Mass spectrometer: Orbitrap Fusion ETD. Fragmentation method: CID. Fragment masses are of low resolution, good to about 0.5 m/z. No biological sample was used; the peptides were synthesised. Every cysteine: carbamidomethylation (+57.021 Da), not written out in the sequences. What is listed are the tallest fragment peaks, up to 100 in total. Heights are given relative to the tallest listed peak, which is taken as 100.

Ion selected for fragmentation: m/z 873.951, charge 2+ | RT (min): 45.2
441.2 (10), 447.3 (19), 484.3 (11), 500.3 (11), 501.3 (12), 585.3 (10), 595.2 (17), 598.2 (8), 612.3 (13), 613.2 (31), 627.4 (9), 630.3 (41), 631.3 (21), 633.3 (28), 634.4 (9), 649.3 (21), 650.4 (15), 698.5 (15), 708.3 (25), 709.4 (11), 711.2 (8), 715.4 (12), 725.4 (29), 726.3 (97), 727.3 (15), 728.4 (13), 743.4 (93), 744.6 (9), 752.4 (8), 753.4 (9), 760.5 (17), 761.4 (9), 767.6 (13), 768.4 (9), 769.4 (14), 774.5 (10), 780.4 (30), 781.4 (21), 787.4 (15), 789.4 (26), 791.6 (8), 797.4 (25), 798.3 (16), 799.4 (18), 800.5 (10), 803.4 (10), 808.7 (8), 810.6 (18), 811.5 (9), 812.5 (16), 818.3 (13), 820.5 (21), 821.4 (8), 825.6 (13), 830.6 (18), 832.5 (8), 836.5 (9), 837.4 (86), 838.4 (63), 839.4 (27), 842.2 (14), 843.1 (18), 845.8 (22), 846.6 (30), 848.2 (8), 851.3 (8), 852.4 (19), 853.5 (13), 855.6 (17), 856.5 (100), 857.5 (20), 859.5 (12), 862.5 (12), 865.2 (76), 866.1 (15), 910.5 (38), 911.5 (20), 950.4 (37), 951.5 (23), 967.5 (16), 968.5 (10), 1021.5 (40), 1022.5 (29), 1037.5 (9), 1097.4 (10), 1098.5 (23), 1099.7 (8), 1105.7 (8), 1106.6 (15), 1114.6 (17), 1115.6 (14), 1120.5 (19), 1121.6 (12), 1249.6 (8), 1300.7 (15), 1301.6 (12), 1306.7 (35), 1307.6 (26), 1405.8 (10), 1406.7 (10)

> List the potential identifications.
AAAQVGEVALGFWGQDK
Conf.: 0.90

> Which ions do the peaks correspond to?
  726.3 b8
  837.4 y7
  865.2 p-H2O++
  1021.5 y9
  910.5 b10
  950.4 y8
  1306.7 y12
  780.4 y6
  1022.5 y9 iso1
  633.3 y5
  1307.6 y12 iso1
  797.4 b9
  708.3 b8-H2O
  951.5 y8 iso1
  911.5 b10 iso1
  447.3 y4
  1120.5 y10
  1114.6 b12
  798.3 b9 iso1
  967.5 b11
  727.3 b8 iso1
  1300.7 b13
  1115.6 b12 iso1
  1301.6 b13 iso1
  1121.6 y10 iso1
  441.2 b5
  1405.8 y13
  968.5 b11 iso1
  1406.7 y13 iso1
  634.4 y5 iso1
  627.4 b7
  1249.6 y11

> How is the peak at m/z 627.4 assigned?
The peak at m/z 627.4 comes from b7, that is, the first 7 residues (AAAQVGE), charge 1+.

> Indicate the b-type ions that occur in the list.
b5, b7, b8, b9, b10, b11, b12 and b13.

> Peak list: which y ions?
y4, y5, y6, y7, y8, y9, y10, y11, y12 and y13.